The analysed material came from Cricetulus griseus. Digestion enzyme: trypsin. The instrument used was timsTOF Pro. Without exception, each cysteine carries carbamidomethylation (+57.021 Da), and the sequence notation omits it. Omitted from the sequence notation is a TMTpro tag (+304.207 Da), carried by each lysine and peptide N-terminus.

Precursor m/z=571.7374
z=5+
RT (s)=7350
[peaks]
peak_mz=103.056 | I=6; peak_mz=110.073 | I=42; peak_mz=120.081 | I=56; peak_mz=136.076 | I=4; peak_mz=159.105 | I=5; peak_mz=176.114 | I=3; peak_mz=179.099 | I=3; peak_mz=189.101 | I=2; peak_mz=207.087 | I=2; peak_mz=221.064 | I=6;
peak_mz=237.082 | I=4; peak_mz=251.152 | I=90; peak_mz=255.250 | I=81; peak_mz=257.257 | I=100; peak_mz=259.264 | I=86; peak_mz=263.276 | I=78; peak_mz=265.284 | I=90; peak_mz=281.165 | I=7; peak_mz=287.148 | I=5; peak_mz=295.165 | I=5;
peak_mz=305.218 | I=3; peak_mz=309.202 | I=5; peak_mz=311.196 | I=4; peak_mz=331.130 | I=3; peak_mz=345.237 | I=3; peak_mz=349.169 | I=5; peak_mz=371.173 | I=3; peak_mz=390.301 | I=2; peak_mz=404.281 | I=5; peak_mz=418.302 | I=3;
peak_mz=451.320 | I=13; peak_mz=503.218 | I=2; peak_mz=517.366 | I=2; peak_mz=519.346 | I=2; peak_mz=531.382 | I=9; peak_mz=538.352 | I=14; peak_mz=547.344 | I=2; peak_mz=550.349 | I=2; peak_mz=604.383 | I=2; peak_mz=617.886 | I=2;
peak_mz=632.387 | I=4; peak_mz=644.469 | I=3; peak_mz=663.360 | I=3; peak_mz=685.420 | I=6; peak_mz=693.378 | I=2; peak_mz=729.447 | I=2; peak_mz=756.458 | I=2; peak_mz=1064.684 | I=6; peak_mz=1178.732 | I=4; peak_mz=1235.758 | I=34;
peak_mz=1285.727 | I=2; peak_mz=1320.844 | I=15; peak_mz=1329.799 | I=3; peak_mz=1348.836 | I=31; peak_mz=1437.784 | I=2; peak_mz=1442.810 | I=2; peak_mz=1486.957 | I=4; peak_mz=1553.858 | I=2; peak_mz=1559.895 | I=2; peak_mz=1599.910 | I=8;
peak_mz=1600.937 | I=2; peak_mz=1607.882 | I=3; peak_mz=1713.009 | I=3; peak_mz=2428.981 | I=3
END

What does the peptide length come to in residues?
The peptide has 17 residues.

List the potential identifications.
VIDKNGIHNLENITFSK
Reliability: 99%

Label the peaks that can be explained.
ion	m/z
y1 +K	451.32
y2 +S	538.35
y3 +F	685.42
b1 +V	404.28
b2 +I	517.37
b3 +D	632.39
b4 +K	1064.68
b5 +N	1178.73
b6 +G	1235.76
b7 +I	1348.84
b10 +HNL	1713.01
a7	1320.84
Imm-H	110.07
Imm-F	120.08

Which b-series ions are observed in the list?
b1, b2, b3, b4, b5, b6, b7 and b10.